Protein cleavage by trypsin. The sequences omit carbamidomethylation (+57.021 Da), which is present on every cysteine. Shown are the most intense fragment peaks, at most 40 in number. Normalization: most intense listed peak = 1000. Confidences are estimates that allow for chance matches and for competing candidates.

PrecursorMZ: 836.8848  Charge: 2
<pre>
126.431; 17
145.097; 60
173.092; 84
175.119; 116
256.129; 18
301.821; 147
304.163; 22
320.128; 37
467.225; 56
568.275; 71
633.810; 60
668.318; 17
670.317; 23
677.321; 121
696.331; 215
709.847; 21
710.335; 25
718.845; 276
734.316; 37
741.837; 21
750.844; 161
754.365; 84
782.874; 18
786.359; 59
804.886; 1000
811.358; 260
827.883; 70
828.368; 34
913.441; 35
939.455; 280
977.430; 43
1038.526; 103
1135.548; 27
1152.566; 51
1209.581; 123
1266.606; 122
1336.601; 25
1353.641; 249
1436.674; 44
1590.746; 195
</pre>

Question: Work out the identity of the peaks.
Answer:
a2: 145.097
b2: 173.092
y1: 175.119
b3-CH4SO: 256.129
y2: 304.163
b3: 320.128
y3: 467.225
y4: 568.275
y11(2+): 633.810
y12-H2O(2+): 668.318
b8-CH4SO: 670.317
y12(2+): 677.321
y5: 696.331
y13-CH4SO(2+): 718.845
b8: 734.316
y13-H2O(2+): 741.837
y13(2+): 750.844
y14-CH4SO(2+): 754.365
y14(2+): 786.359
parent-CH4SO(2+): 804.886
y6: 811.358
parent-H2O(2+): 827.883
parent-NH3(2+): 828.368
b10-CH4SO: 913.441
y7: 939.455
b10: 977.430
y8: 1038.526
y9-NH3: 1135.548
y9: 1152.566
y10: 1209.581
y11: 1266.606
y12-NH3: 1336.601
y12: 1353.641
y13-CH4SO: 1436.674

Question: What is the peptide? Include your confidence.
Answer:
1) TAM[Oxidation]SGGNVKDQTYER (prob. 99%)

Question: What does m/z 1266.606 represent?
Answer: m/z 1266.606: y11, the last 11 residues (GGNVKDQTYER), charge 1+.

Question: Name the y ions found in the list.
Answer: y1, y2, y3, y4, y5, y6, y7, y8, y9, y10, y11, y12, y13 and y14.

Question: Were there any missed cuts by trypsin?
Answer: 1 altogether: after K9.